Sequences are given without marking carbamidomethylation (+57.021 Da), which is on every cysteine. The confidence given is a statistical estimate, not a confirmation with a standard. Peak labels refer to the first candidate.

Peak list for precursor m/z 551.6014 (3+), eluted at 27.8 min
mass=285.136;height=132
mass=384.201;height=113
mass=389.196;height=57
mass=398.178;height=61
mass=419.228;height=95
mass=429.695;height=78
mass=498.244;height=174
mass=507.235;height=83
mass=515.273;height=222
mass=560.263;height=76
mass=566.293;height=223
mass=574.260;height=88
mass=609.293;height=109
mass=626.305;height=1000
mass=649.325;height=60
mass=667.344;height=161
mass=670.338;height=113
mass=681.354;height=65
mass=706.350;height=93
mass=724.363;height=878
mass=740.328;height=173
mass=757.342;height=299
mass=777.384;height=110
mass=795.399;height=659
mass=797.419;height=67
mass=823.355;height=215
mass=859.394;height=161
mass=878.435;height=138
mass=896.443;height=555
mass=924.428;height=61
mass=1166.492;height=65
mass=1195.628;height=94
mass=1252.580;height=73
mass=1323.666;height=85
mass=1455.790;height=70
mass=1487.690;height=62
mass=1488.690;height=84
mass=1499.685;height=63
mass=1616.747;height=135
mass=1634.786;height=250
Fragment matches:
y4: 419.228
y5: 566.293
y6: 667.344
y7: 724.363
y8: 795.399
y9: 896.443
b2: 285.136
b3: 384.201
b4: 498.244
b5: 626.305
b6: 757.342
b7(2+): 429.695
y6-H2O: 649.325
y7-H2O: 706.350
y8-H2O: 777.384
y8-H2O(2+): 389.196
y9-H2O: 878.435
y12-NH3: 1252.580
y14-H2O: 1487.690
b6-NH3: 740.328
b14-H2O: 1488.690
Putative peptide: FHVNQMTAGTFTGNK 99%
Mods: none
Formula: C72H109N21O22S
Monoisotopic mass: 1651.7777 Da
Precursor mass error: +2.8 ppm
Share of listed intensity explained: 71%
Cleavages seen: 10 of 14
Measured neutral mass: 1651.782 Da
Stretches of unproven order: F1-H2, T12-K15

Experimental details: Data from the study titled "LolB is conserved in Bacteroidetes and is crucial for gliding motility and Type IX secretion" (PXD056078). The sample analysed here came from Flavobacterium johnsoniae. Protease: trypsin. The data come from timsTOF Pro.